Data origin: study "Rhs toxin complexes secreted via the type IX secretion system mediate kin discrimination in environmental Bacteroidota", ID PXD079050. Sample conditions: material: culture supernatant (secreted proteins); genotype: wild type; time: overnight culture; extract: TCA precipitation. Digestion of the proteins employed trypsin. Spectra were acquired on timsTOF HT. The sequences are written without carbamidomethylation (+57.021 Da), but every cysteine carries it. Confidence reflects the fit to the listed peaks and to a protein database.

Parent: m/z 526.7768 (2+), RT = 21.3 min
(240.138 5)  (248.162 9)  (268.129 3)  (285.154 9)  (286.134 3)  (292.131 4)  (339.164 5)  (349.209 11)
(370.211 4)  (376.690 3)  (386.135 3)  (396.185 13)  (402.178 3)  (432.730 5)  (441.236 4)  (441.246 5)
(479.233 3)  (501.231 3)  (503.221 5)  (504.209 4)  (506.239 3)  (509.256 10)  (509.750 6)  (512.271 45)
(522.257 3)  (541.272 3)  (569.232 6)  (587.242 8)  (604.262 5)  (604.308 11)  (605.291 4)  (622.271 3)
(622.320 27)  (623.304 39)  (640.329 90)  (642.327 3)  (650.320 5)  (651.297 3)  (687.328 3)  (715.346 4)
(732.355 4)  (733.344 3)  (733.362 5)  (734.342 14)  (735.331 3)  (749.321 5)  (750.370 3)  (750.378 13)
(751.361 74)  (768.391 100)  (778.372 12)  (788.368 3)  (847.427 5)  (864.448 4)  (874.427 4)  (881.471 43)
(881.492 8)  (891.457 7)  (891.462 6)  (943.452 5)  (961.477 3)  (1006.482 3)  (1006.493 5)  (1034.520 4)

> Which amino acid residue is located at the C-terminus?
K (lysine).

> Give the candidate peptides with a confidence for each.
GNLQQYTTK [almost certain, 98%]

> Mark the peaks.
y2 at 248.162 | y3 at 349.209 | y4 at 512.271 | y5 at 640.329 | y6 at 768.391 | y7 at 881.471 | y7++ at 441.236 | b3 at 285.154 | b5 at 541.272 | y5-H2O at 622.320 | y5-NH3 at 623.304 | y6-H2O at 750.378 | y6-NH3 at 751.361 | y7-NH3 at 864.448 | y7-NH3++ at 432.730 | b3-NH3 at 268.129 | b4-NH3 at 396.185 | b7-NH3 at 788.368 | internal-QY at 292.131

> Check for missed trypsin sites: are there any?
No missed cleavages.

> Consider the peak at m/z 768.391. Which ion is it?
m/z 768.391 is identified as y6, representing the last 6 residues (QQYTTK), charge 1+.

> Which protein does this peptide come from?
RHS repeat protein (D1632_08340, A0A3M7LBP5), residues 1004 to 1012; the same sequence is also encoded elsewhere (other genes: 6).